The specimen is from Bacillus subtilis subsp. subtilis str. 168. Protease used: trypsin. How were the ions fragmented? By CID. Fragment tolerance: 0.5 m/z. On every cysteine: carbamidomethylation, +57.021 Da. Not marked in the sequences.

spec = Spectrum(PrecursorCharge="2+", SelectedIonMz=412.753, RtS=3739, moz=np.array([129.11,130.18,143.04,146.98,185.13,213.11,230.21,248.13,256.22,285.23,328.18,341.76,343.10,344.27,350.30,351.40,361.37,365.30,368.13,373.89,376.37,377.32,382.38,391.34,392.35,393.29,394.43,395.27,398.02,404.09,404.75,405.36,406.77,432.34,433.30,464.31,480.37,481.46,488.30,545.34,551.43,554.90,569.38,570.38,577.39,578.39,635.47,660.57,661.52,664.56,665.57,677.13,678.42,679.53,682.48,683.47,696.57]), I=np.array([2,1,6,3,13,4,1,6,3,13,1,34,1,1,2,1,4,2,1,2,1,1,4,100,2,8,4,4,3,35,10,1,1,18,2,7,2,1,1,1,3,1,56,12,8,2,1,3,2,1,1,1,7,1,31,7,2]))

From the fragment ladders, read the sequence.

A neutral mass of 823.491 Da follows from the precursor at m/z 412.753 with charge 2+.

Reading the y ions from the C-terminus, with water plus a proton (19.018) as the start:
y2 248.13: +229.11 = a gap that could be D + N, or K/Q + T
y3 361.37: +113.24 = L/I
y4 432.34: +70.97 = A
y5 569.38: +137.04 = H
y6 682.48: +113.10 = L/I
Last y -> MH+ (whole peptide): 142.02 = a gap consistent with A + A

The b series goes from the N-terminus, and its starting value is a proton (1.007):
b? 143.04: +142.03 = a gap consistent with A + A
b? 256.22: +113.18 = L/I
b? 393.29: +137.07 = H
b? 464.31: +71.02 = A
b? 577.39: +113.08 = L/I
b? 678.42: +101.03 = T
Final b -> MH+ less water: 128.07 = K/Q

Together the steps give [142.03 Da]LHALT(K/Q), with each open stretch written as its mass. Read L as L or I.

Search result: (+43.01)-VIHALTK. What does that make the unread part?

142.03 Da is (+43.01)-V, whose residues add up to 142.074.
Peptide mass: 823.492 Da (calculated).

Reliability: 85%
Peak annotations:
129.11	y1-H2O+
143.04	b1+
248.13	y2+
256.22	b2+
285.23	y5++
341.76	y6++
361.37	y3+
393.29	b3+
404.09	prec-H2O++
432.34	y4+
433.30	y4+ M+1
464.31	b4+
551.43	y5-H2O+
569.38	y5+
570.38	y5+ M+1
577.39	b5+
578.39	b5+ M+1
660.57	b6-H2O+
661.52	b6-H2O+ M+1
678.42	b6+
679.53	b6+ M+1
682.48	y6+
683.47	y6+ M+1